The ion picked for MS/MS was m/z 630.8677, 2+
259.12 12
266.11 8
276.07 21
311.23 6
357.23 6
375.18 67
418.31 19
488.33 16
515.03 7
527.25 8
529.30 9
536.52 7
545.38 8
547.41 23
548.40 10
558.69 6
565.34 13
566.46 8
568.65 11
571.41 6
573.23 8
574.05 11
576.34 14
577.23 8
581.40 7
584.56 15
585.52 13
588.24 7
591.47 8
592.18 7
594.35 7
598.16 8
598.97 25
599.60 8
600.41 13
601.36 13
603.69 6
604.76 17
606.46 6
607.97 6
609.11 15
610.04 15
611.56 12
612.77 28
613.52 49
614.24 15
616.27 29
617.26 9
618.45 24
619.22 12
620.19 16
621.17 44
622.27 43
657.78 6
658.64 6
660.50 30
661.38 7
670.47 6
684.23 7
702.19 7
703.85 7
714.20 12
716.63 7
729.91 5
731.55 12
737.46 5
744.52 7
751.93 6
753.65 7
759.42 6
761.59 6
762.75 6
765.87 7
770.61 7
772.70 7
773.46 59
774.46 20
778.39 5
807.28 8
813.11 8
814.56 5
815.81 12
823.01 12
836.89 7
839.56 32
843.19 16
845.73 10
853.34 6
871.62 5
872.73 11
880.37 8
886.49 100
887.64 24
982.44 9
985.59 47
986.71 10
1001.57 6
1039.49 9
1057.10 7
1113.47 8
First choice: M(+15.99)QVILLETIGK (secure, 99%)
Mods: oxidation on M1
Explained intensity: 35%
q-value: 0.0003
Observed mass: 1259.721 Da
Order not shown by the fragments: M1-Q2, T8-K11
Matched peaks: b2-NH3 (259.12) | b2 (276.07) | b3-H2O (357.23) | b3 (375.18) | y4 (418.31) | b4 (488.33) | y5-H2O (529.30) | y5 (547.41) | y5 isotope (548.40) | y6 (660.50) | y6 isotope (661.38) | y7 (773.46) | y7 isotope (774.46) | y8 (886.49) | y8 isotope (887.64) | y9 (985.59) | y9 isotope (986.71) | b9-H2O (1039.49)

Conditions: Organisms in this study: Bathymodiolus thermophilus and Bathymodiolus azoricus. Experimental condition: material: gill tissue. The protein sample was treated with trypsin for digestion. Fragment masses are of low resolution, good to about 0.5 m/z.